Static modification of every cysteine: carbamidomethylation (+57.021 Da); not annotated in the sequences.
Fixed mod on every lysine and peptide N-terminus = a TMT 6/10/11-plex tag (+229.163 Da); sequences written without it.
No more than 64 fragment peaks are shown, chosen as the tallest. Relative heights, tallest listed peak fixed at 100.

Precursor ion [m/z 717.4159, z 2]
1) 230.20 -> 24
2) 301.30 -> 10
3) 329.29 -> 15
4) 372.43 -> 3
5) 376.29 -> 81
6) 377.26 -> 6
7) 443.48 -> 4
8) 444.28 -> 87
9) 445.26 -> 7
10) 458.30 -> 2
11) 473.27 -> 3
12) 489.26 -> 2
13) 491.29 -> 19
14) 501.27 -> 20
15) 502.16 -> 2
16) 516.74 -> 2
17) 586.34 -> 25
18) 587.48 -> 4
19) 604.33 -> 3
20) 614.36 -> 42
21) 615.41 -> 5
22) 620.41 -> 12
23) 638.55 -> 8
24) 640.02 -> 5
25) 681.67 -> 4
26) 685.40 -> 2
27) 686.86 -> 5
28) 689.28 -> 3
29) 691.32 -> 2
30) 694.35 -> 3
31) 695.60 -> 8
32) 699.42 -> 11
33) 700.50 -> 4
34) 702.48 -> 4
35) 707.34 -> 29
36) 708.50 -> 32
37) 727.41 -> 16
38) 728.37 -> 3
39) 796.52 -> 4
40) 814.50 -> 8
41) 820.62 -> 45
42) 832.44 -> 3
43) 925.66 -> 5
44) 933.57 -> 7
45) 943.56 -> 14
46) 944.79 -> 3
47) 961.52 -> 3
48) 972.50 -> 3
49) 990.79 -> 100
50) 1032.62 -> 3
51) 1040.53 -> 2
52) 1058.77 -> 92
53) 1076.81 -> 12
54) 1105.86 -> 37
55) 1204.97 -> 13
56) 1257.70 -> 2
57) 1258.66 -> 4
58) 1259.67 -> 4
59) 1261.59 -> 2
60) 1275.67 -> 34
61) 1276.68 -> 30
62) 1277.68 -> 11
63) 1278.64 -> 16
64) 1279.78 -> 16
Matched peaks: y1 +K = 376.29, y2 +D = 491.29, y3 +E = 620.41, y4 +S = 707.34, y5 +L = 820.62, y6 +I = 933.57, y7 +G = 990.79, y8 +D = 1105.86, b1 +V = 329.29, b2 +D = 444.28, b3 +G = 501.27, b4 +I = 614.36, b5 +L = 727.41, b6 +S = 814.50, b7 +E = 943.56, b8 +D = 1058.77, y7-H2O = 972.50, b6-H2O = 796.52, b7-H2O = 925.66, b8-H2O = 1040.53, a1 = 301.30, a4 = 586.34, a5 = 699.42, precursor-H2O(2+) = 708.50, y1 M+1 = 377.26, b2 M+1 = 445.26, b3 M+1 = 502.16, b4 M+1 = 615.41, b5 M+1 = 728.37
Rank 1: VDGILSEDK (confidence 99%)
Modified residues: only the fixed ones; Precursor error: -0.5 ppm; Intensity explained: 75%; Cleavages seen: 8 of 8; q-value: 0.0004; Species: Homo sapiens; Neutral mass: 1432.817 Da; Order not fixed by the main ion series: none

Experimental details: Source organism: Homo sapiens. Exploratory study of the host proteome in bronchoalveolar lavage fluid supernatant from tuberculosis patients, comparing active pretreatment TB cases with clinically cured patients at the end of standard 6-month therapy (one of whom later relapsed). All ten patient samples were multiplexed in a single TMT 10-plex set and fractionated into 10 fractions before LC-MS. Sample details: material: bronchoalveolar lavage fluid supernatant; mixed groups: active TB pretreatment and end of treatment in one TMT set; extract: albumin and IgG depleted, C18 StageTip fractionated peptides; fraction: fraction 2. Digest: trypsin. Instrument: Orbitrap Fusion Lumos (fragmentation by CID). MS2 resolution: low (0.5 m/z tolerance).